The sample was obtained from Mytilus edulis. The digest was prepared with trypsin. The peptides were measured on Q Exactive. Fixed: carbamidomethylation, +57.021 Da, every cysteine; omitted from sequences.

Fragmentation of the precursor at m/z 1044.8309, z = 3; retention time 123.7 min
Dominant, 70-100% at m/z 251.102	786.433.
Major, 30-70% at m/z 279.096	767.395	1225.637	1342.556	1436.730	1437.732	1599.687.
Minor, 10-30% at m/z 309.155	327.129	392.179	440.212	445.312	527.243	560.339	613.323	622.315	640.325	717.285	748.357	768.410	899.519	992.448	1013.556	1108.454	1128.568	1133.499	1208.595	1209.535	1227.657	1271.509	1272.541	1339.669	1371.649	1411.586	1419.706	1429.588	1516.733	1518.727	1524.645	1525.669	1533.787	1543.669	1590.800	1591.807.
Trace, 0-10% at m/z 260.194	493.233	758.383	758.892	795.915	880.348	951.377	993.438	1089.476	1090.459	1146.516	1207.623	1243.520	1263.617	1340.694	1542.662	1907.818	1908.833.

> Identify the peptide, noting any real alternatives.
DYLTDFSEHYASLGPPNPDNLPEDGKLK
Estimated probability: 0.99
Other contenders: nothing close

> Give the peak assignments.
251.102 = a2, 260.194 = y2, 279.096 = b2, 309.155 = internal-PPN, 327.129 = internal-NPD, 392.179 = b3, 440.212 = internal-PDNL, 445.312 = y4, 493.233 = b4, 527.243 = internal-PEDGK, 560.339 = y5, 613.323 = y11^2+, 640.325 = internal-PEDGKL, 758.383 = y14-H2O^2+, 758.892 = y14-NH3^2+, 767.395 = y14^2+, 768.410 = y7-H2O, 786.433 = y7, 795.915 = y15^2+, 899.519 = y8, 1013.556 = y9, 1090.459 = b9-H2O, 1108.454 = b9, 1128.568 = y10, 1207.623 = y11-H2O, 1208.595 = y11-NH3, 1225.637 = y11, 1243.520 = a10, 1271.509 = b10, 1339.669 = y12, 1342.556 = b11, 1411.586 = b12-H2O, 1419.706 = y13-NH3, 1429.588 = b12, 1436.730 = y13, 1437.732 = y13 isotope, 1524.645 = b13-H2O, 1533.787 = y14, 1542.662 = b13, 1590.800 = y15, 1591.807 = y15 isotope, 1599.687 = b14, 1907.818 = b17, 1908.833 = b17 isotope

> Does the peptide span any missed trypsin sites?
Total missed: 1 (after K26).

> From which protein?
PURA (MEDL_16308, A0A8S3R1H8), residues 105 to 132 (not unique: other genes encoding it, 1).

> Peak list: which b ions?
b2, b3, b4, b9, b10, b11, b12, b13, b14 and b17.